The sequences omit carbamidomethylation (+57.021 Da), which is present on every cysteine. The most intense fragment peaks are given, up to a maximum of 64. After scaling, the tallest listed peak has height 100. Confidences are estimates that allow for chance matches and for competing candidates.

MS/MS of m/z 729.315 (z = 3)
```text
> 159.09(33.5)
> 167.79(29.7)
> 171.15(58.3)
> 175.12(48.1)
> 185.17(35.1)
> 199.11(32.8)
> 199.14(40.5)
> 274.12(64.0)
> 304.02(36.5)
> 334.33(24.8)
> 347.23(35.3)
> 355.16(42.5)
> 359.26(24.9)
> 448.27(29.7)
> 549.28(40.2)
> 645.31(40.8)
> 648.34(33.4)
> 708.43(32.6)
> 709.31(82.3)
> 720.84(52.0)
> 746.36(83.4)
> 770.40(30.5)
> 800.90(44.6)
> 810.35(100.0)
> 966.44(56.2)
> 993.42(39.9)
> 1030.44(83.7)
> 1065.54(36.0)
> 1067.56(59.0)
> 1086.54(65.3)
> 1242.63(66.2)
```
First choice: VVSWYDNEYGYTCNM(ox)LR - strong
Modifications: oxidation on M15
Elemental formula: C96H136N24O31S2
Theoretical neutral mass: 2184.9245 Da
Bonds covered: 7 of 16
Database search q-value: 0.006
Neutral mass: 2184.923 Da
Assigned peaks:
```text
> 159.09(33.5) Imm-W
> 167.79(29.7) ?
> 171.15(58.3) a2
> 175.12(48.1) y1
> 185.17(35.1) ?
> 199.11(32.8) ?
> 199.14(40.5) b2
> 274.12(64.0) ?
> 304.02(36.5) ?
> 334.33(24.8) ?
> 347.23(35.3) ?
> 355.16(42.5) y5²⁺
> 359.26(24.9) ?
> 448.27(29.7) ?
> 549.28(40.2) y4
> 645.31(40.8) y5-CH4SO
> 648.34(33.4) ?
> 708.43(32.6) ?
> 709.31(82.3) y5
> 720.84(52.0) ?
> 746.36(83.4) y6-CH4SO
> 770.40(30.5) ?
> 800.90(44.6) ?
> 810.35(100.0) y6
> 966.44(56.2) y8-CH4SO
> 993.42(39.9) b8
> 1030.44(83.7) y8
> 1065.54(36.0) ?
> 1067.56(59.0) ?
> 1086.54(65.3) ?
> 1242.63(66.2) ?
```

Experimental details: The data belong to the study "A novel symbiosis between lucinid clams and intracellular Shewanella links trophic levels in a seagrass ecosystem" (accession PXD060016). Metaproteomic study of gill tissue from the lucinid clam Loripes orbiculatus collected in intertidal seagrass meadows at two sites, characterising the sulfur-oxidizing symbiont and a novel intracellular Shewanella symbiont. Twenty specimens (10 per site) were analysed. The sample: organism: Loripes orbiculatus with symbionts (Candidatus Thiodiazotropha taylori, Shewanella sp.); material: gill tissue; setting: intertidal seagrass sediment. Cleavage enzyme: trypsin. Fragment spectra were generated by HCD and measured on Q Exactive HF.